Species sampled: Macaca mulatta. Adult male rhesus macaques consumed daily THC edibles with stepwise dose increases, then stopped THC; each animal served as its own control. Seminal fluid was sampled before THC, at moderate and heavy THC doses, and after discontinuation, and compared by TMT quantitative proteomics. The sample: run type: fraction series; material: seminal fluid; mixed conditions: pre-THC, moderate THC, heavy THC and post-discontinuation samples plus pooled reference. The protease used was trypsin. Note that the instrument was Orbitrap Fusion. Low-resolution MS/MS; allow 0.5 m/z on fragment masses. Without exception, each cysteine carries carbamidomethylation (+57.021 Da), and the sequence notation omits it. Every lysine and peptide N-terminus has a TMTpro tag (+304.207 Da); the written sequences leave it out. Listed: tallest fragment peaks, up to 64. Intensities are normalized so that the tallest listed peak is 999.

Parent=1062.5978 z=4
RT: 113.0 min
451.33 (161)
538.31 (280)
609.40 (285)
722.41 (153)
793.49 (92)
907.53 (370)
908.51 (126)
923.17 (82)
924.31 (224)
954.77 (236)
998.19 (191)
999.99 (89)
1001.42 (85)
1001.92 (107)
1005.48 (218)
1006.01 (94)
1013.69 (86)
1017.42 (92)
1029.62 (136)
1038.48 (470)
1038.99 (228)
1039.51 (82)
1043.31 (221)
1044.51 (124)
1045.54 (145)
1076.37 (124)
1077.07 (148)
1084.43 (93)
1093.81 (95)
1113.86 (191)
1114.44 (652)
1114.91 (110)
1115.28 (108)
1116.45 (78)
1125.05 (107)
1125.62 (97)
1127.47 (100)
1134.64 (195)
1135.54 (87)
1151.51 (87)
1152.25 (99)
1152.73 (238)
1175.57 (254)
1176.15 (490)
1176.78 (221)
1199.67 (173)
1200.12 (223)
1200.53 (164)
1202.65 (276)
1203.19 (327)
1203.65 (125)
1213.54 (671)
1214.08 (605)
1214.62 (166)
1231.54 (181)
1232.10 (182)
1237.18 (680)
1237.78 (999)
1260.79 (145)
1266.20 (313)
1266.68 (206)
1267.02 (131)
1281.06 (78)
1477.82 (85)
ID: KNPREDYLDVYVFGVGPLVDQVNINALASK with an M+1 precursor (prob. 55%) / KN(deam)PREDYLDVYVFGVGPLVDQVNINALASK (prob. 15%) / KNPREDYLDVYVFGVGPLVDQ(deam)VNINALASK (prob. 5%)
Ion assignments (top candidate):
mz,ion
1237.18,b28 3+
1213.54,b27 3+
1038.48,b22 3+
907.53,y6
1266.20,b29 3+
609.40,y3
538.31,y2
1202.65,b15 2+
1005.48,b21 3+
1134.64,y8
451.33,y1
722.41,y4
908.51,y6 13C
1152.25,b25 3+
793.49,y5
999.99,y17 2+
1135.54,y8 13C